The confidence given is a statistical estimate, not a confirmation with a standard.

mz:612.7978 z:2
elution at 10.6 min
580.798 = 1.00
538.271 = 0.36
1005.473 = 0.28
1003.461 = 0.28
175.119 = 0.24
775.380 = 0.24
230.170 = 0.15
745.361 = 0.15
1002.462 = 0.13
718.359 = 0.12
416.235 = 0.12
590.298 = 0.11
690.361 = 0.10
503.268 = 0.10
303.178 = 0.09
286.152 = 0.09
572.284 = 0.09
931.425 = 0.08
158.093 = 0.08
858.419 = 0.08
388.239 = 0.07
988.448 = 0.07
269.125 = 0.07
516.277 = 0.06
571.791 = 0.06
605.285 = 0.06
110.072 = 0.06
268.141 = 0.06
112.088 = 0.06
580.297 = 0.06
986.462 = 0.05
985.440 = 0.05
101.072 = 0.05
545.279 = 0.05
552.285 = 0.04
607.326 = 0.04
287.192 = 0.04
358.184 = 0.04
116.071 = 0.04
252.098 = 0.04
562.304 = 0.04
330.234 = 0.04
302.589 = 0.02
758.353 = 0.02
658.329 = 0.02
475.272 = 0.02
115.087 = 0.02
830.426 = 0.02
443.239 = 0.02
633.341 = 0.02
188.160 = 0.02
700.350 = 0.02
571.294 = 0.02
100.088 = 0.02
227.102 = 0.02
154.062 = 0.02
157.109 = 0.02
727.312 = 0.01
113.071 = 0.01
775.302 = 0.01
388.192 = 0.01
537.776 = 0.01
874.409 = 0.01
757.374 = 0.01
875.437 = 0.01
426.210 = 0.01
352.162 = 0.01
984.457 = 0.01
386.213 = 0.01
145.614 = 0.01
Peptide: [TMT6plex]-GESSQGM[Oxidation]QR
Confidence in the match: secure, 99%
Mods: a TMT 6/10/11-plex tag on the N-terminus and oxidation on M7
Precursor error: +3.5 ppm
Explained intensity: 58%
Cleavages seen: 8 of 8
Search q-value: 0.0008
From protein: OX-2 membrane glycoprotein (Cd200, O54901)
Position in protein: 268-276
Protein's organism: Mus musculus
Measured neutral mass: 1223.581 Da
Stretches of unproven order: none
Annotated peaks: 101.072: immonium Q; 112.088: immonium R-NH3; 157.109: y1-H2O; 158.093: y1-NH3; 175.119: y1; 230.170: whole tag; 286.152: y2-NH3; 287.192: b1; 303.178: y2; 386.213: y3-CH4SO; 388.239: a2; 416.235: b2; 443.239: y4-CH4SO; 475.272: a3; 503.268: b3; 562.304: a4; 571.294: y5-CH4SO; 572.284: b4-H2O; 580.798: prec-CH4SO++; 590.298: b4; 658.329: y6-CH4SO; 690.361: a5; 700.350: b5-H2O; 718.359: b5; 745.361: y7-CH4SO; 757.374: b6-H2O; 758.353: b6-NH3; 775.380: b6; 858.419: b7-CH4SO

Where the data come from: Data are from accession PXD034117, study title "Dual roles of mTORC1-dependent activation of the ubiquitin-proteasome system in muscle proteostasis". Organism(s): Mus musculus. Sample details: material: skeletal muscle. The digesting enzyme was trypsin. Instrument = Q Exactive HF.